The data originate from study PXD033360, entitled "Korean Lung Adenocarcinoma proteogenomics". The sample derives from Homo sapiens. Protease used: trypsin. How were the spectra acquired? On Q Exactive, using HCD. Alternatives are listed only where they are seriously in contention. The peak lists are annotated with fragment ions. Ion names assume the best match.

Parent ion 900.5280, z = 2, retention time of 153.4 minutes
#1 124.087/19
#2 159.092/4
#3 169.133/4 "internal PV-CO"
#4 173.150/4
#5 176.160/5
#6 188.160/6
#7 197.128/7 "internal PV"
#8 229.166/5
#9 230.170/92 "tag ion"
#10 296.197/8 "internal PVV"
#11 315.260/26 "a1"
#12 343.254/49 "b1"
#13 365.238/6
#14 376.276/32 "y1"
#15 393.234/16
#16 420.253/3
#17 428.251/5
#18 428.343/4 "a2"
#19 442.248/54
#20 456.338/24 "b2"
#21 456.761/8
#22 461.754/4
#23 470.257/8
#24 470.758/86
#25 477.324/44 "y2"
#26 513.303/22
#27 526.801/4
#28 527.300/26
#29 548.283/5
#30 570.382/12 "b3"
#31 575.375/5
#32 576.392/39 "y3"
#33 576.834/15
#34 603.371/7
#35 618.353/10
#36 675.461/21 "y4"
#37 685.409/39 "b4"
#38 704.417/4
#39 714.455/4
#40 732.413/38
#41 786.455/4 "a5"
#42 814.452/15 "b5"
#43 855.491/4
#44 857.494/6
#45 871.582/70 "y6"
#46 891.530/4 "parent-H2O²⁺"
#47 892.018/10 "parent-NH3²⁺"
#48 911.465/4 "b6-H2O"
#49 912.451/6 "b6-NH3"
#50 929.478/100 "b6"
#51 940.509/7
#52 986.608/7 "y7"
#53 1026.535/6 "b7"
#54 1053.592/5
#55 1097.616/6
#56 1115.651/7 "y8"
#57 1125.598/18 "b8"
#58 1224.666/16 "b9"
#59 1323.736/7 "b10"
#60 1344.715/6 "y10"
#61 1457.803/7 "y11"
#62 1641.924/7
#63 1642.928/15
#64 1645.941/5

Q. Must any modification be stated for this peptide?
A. Yes, this peptide has a TMT 6/10/11-plex tag on the N-terminus and a TMT 6/10/11-plex tag on K12.

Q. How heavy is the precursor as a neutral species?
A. Using (m/z − 1.00728) × 2, the mass is 1799.041 Da.

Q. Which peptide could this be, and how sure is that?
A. [TMT6plex]-LLNDEDPVVVTK[TMT6plex]
Estimated probability: 99%

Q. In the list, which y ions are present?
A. y1, y2, y3, y4, y6, y7, y8, y10 and y11.